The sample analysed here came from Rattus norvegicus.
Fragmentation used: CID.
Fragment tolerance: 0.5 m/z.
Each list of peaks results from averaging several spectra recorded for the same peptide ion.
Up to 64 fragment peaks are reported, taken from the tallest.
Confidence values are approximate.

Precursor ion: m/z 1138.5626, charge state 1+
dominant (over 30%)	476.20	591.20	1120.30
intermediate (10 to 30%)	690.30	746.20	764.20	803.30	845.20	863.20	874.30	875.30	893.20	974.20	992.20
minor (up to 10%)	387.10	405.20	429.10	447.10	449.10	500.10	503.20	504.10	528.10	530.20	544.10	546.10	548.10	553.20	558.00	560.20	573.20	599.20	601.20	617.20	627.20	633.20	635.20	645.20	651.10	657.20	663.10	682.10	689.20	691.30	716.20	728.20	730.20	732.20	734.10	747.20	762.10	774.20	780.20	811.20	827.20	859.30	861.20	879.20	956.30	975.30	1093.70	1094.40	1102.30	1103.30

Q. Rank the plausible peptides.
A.
- YTALVDAEEK [0.99]

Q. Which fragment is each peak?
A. y4 = 476.20, y5 = 591.20, y6 = 690.30, y7 = 803.30, y8 = 874.30, b8 = 863.20, b9 = 992.20, b7-H2O = 716.20, b8-H2O = 845.20, b9-H2O = 974.20, parent-H2O = 1120.30, y6 iso1 = 691.30, y8 iso1 = 875.30, b9-H2O iso1 = 975.30